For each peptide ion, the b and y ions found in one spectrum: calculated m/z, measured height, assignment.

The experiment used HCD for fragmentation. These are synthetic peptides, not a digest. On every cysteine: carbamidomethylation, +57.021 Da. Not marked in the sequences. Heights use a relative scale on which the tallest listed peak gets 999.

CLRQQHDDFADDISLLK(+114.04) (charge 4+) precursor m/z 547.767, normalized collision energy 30
    {"mz": 1053.453, "i": 20} = b8
    {"mz": 907.910, "i": 10} = b15^2
    {"mz": 851.368, "i": 80} = b14^2
    {"mz": 823.399, "i": 30} = b6
    {"mz": 807.852, "i": 70} = b13^2
    {"mz": 751.310, "i": 999} = b12^2
    {"mz": 693.796, "i": 190} = b11^2
    {"mz": 686.340, "i": 60} = b5
    {"mz": 636.283, "i": 110} = b10^2
    {"mz": 600.764, "i": 120} = b9^2
    {"mz": 574.356, "i": 70} = y4
    {"mz": 567.914, "i": 50} = b14^3
    {"mz": 558.282, "i": 10} = b4
    {"mz": 527.230, "i": 90} = b8^2
    {"mz": 487.324, "i": 30} = y3
    {"mz": 469.717, "i": 50} = b7^2
    {"mz": 462.867, "i": 10} = b11^3
    {"mz": 412.203, "i": 10} = b6^2
    {"mz": 374.240, "i": 290} = y2
    {"mz": 261.156, "i": 360} = y1
    {"mz": 244.166, "i": 10} = y3^2

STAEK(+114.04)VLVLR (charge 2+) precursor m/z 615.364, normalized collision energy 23
    {"mz": 1055.609, "i": 240} = b9
    {"mz": 1041.641, "i": 220} = y8
    {"mz": 970.604, "i": 230} = y7
    {"mz": 942.525, "i": 350} = b8
    {"mz": 843.457, "i": 390} = b7
    {"mz": 841.562, "i": 340} = y6
    {"mz": 730.373, "i": 210} = b6
    {"mz": 631.305, "i": 220} = b5
    {"mz": 599.424, "i": 360} = y5
    {"mz": 571.848, "i": 110} = y9^2
    {"mz": 521.324, "i": 999} = y8^2
    {"mz": 500.355, "i": 350} = y4
    {"mz": 485.806, "i": 90} = y7^2
    {"mz": 389.167, "i": 130} = b4
    {"mz": 387.271, "i": 519} = y3
    {"mz": 288.203, "i": 500} = y2
    {"mz": 189.087, "i": 150} = b2
    {"mz": 175.119, "i": 310} = y1

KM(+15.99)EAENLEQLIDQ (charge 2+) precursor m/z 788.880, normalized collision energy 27
    {"mz": 1430.683, "i": 80} = b12
    {"mz": 1315.656, "i": 290} = b11
    {"mz": 1202.572, "i": 410} = b10
    {"mz": 1089.488, "i": 390} = b9
    {"mz": 972.500, "i": 10} = y8
    {"mz": 961.430, "i": 240} = b8
    {"mz": 858.457, "i": 20} = y7
    {"mz": 832.387, "i": 190} = b7
    {"mz": 745.373, "i": 30} = y6
    {"mz": 719.303, "i": 110} = b6
    {"mz": 715.845, "i": 70} = b12^2
    {"mz": 658.332, "i": 90} = b11^2
    {"mz": 616.330, "i": 90} = y5
    {"mz": 605.260, "i": 110} = b5
    {"mz": 601.790, "i": 609} = b10^2
    {"mz": 545.248, "i": 559} = b9^2
    {"mz": 488.271, "i": 70} = y4
    {"mz": 481.218, "i": 260} = b8^2
    {"mz": 476.217, "i": 50} = b4
    {"mz": 416.697, "i": 60} = b7^2
    {"mz": 405.180, "i": 30} = b3
    {"mz": 375.187, "i": 200} = y3
    {"mz": 360.155, "i": 10} = b6^2
    {"mz": 276.138, "i": 30} = b2
    {"mz": 262.103, "i": 999} = y2
    {"mz": 147.076, "i": 559} = y1

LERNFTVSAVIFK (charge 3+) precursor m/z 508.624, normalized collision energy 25
    {"mz": 1018.532, "i": 20} = b9
    {"mz": 864.519, "i": 60} = y8
    {"mz": 860.462, "i": 120} = b7
    {"mz": 763.471, "i": 460} = y7
    {"mz": 761.394, "i": 320} = b6
    {"mz": 705.891, "i": 90} = y12^2
    {"mz": 664.403, "i": 999} = y6
    {"mz": 660.346, "i": 140} = b5
    {"mz": 641.369, "i": 60} = y11^2
    {"mz": 577.371, "i": 200} = y5
    {"mz": 513.278, "i": 40} = b4
    {"mz": 509.769, "i": 20} = b9^2
    {"mz": 506.334, "i": 170} = y4
    {"mz": 430.735, "i": 40} = b7^2
    {"mz": 407.265, "i": 100} = y3
    {"mz": 382.239, "i": 50} = y7^2
    {"mz": 381.201, "i": 230} = b6^2
    {"mz": 332.705, "i": 70} = y6^2
    {"mz": 330.677, "i": 40} = b5^2
    {"mz": 294.181, "i": 110} = y2
    {"mz": 243.134, "i": 30} = b2
    {"mz": 147.113, "i": 30} = y1

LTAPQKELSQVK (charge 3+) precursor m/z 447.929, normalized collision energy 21
    {"mz": 831.493, "i": 20} = y7
    {"mz": 768.425, "i": 10} = b7
    {"mz": 703.398, "i": 30} = y6
    {"mz": 614.848, "i": 709} = y11^2
    {"mz": 574.356, "i": 40} = y5
    {"mz": 564.325, "i": 999} = y10^2
    {"mz": 528.806, "i": 519} = y9^2
    {"mz": 511.287, "i": 10} = b5
    {"mz": 480.280, "i": 10} = y8^2
    {"mz": 461.272, "i": 50} = y4
    {"mz": 384.716, "i": 10} = b7^2
    {"mz": 215.139, "i": 140} = b2
    {"mz": 147.113, "i": 10} = y1

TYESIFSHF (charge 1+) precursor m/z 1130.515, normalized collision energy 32
    {"mz": 965.436, "i": 230} = b8
    {"mz": 737.362, "i": 150} = y6
    {"mz": 537.246, "i": 420} = y4
    {"mz": 481.193, "i": 300} = b4
    {"mz": 394.161, "i": 250} = b3
    {"mz": 390.177, "i": 729} = y3
    {"mz": 303.145, "i": 999} = y2
    {"mz": 265.118, "i": 230} = b2

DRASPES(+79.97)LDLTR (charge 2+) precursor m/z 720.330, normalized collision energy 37
    {"mz": 1010.455, "i": 60} = y8
    {"mz": 617.362, "i": 160} = y5
    {"mz": 504.278, "i": 100} = y4
    {"mz": 430.204, "i": 230} = b4
    {"mz": 389.251, "i": 999} = y3
    {"mz": 343.172, "i": 100} = b3
    {"mz": 276.167, "i": 110} = y2
    {"mz": 272.135, "i": 190} = b2
    {"mz": 175.119, "i": 679} = y1

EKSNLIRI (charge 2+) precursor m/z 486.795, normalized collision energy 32
    {"mz": 841.489, "i": 20} = b7
    {"mz": 715.446, "i": 999} = y6
    {"mz": 628.414, "i": 480} = y5
    {"mz": 572.304, "i": 10} = b5
    {"mz": 514.371, "i": 260} = y4
    {"mz": 459.220, "i": 20} = b4
    {"mz": 422.274, "i": 140} = y7^2
    {"mz": 421.248, "i": 150} = b7^2
    {"mz": 401.287, "i": 270} = y3
    {"mz": 345.177, "i": 30} = b3
    {"mz": 288.203, "i": 240} = y2
    {"mz": 258.145, "i": 40} = b2
    {"mz": 132.102, "i": 40} = y1

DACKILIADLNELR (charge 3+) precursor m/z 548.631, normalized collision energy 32
    {"mz": 1056.605, "i": 40} = y9
    {"mz": 1000.513, "i": 180} = b9
    {"mz": 943.521, "i": 180} = y8
    {"mz": 830.437, "i": 999} = y7
    {"mz": 814.449, "i": 300} = b7
    {"mz": 759.400, "i": 879} = y6
    {"mz": 701.365, "i": 949} = b6
    {"mz": 644.373, "i": 649} = y5
    {"mz": 588.281, "i": 350} = b5
    {"mz": 531.289, "i": 789} = y4
    {"mz": 500.760, "i": 40} = b9^2
    {"mz": 475.197, "i": 130} = b4
    {"mz": 417.246, "i": 230} = y3
    {"mz": 351.186, "i": 30} = b6^2
    {"mz": 347.102, "i": 160} = b3
    {"mz": 322.690, "i": 40} = y5^2
    {"mz": 288.203, "i": 260} = y2
    {"mz": 187.071, "i": 130} = b2
    {"mz": 175.119, "i": 220} = y1

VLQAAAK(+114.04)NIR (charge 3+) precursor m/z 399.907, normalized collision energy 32
    {"mz": 985.554, "i": 30} = y8
    {"mz": 857.495, "i": 999} = y7
    {"mz": 796.468, "i": 20} = b7
    {"mz": 786.458, "i": 939} = y6
    {"mz": 715.421, "i": 709} = y5
    {"mz": 644.384, "i": 599} = y4
    {"mz": 483.293, "i": 20} = b5
    {"mz": 455.759, "i": 230} = b8^2
    {"mz": 429.251, "i": 40} = y7^2
    {"mz": 412.255, "i": 40} = b4
    {"mz": 402.246, "i": 869} = y3
    {"mz": 393.733, "i": 130} = y6^2
    {"mz": 358.214, "i": 220} = y5^2
    {"mz": 341.218, "i": 100} = b3
    {"mz": 322.696, "i": 100} = y4^2
    {"mz": 288.203, "i": 260} = y2
    {"mz": 213.160, "i": 250} = b2
    {"mz": 175.119, "i": 450} = y1

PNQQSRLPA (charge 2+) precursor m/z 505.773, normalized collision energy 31
    {"mz": 913.485, "i": 999} = y8
    {"mz": 824.437, "i": 160} = b7
    {"mz": 799.442, "i": 719} = y7
    {"mz": 711.353, "i": 150} = b6
    {"mz": 671.383, "i": 410} = y6
    {"mz": 543.325, "i": 509} = y5
    {"mz": 461.249, "i": 60} = b8^2
    {"mz": 456.293, "i": 110} = y4
    {"mz": 412.722, "i": 60} = b7^2
    {"mz": 356.180, "i": 250} = b6^2
    {"mz": 340.162, "i": 120} = b3
    {"mz": 300.192, "i": 70} = y3
    {"mz": 212.103, "i": 410} = b2
    {"mz": 187.108, "i": 579} = y2

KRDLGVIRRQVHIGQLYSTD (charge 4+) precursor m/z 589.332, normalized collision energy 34
    {"mz": 935.566, "i": 20} = b16^2
    {"mz": 896.436, "i": 100} = y8
    {"mz": 879.024, "i": 20} = b15^2
    {"mz": 814.995, "i": 10} = b14^2
    {"mz": 741.094, "i": 20} = b19^3
    {"mz": 707.411, "i": 180} = b18^3
    {"mz": 678.401, "i": 490} = b17^3
    {"mz": 669.404, "i": 300} = b6
    {"mz": 624.046, "i": 799} = b16^3
    {"mz": 586.352, "i": 999} = b15^3
    {"mz": 543.666, "i": 120} = b14^3
    {"mz": 524.658, "i": 20} = b13^3
    {"mz": 486.964, "i": 30} = b12^3
    {"mz": 400.230, "i": 40} = b3
    {"mz": 322.124, "i": 50} = y3
    {"mz": 285.203, "i": 10} = b2
    {"mz": 235.092, "i": 360} = y2
    {"mz": 134.045, "i": 250} = y1